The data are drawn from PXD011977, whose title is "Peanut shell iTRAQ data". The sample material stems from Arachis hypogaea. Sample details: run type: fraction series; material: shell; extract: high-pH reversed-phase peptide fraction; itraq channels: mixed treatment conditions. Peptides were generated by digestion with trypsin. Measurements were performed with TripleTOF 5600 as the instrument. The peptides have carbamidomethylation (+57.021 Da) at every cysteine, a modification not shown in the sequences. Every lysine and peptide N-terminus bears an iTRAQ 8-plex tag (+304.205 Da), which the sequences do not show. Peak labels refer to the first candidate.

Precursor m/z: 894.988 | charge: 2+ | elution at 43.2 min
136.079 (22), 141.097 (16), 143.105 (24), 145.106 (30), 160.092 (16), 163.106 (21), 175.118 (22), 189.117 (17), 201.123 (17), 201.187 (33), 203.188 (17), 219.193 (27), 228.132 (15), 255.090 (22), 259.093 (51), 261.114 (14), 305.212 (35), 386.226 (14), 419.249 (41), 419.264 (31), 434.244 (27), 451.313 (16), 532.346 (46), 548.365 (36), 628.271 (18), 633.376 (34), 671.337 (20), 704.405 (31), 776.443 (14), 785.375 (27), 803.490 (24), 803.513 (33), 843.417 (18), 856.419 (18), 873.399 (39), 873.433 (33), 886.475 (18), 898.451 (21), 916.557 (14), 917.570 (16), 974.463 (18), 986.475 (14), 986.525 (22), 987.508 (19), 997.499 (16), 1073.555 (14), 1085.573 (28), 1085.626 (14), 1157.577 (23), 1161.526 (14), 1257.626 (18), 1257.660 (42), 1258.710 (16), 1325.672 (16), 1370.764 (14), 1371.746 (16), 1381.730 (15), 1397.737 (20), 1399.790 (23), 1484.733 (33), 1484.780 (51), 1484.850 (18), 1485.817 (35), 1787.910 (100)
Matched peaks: 175.118 y1; 305.212 intact tag; 419.249 b1; 532.346 b2; 628.271 internal-PYFGY; 633.376 b3; 803.490 b5; 873.433 y7; 886.475 p-NH3(2+); 986.525 y8; 1085.573 y9; 1257.660 y11; 1370.764 y12
First choice: NITAVIPYFGYAR
Confidence: 0.99
PTMs: only the fixed ones
Molecular formula: C78[13C]7H129N20[15N]O21
Calculated mass: 1787.9877 Da
Neutral mass: 1787.961 Da
Stretches of unproven order: P7-A12